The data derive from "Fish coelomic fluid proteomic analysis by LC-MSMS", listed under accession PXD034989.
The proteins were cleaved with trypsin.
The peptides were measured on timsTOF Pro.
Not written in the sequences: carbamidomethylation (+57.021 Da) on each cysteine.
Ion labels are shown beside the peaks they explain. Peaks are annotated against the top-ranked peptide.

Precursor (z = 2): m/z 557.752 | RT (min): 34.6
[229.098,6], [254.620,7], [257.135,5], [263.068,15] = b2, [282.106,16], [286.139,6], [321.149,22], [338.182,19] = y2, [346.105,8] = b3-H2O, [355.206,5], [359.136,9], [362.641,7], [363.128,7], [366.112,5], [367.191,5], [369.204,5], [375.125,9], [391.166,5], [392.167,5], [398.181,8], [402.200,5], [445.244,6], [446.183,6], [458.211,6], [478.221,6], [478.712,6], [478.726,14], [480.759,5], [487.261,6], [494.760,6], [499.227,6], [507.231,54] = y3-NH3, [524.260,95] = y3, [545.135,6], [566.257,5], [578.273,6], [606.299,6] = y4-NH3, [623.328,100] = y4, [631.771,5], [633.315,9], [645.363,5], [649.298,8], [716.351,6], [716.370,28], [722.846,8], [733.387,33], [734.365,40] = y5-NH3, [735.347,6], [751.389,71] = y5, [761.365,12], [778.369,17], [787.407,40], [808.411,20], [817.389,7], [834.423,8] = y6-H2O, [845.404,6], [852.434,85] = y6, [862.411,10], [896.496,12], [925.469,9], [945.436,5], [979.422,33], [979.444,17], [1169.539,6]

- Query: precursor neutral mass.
  From (m/z − 1.00728) × 2 we get 1113.489 Da.

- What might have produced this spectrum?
  1. DM(ox)TQVWYR (high)

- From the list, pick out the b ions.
  b2.

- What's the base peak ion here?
  The ion y4 accounts for m/z 623.328: the last 4 residues (VWYR), charge 1+.

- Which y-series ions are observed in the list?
  y2, y3, y4, y5 and y6.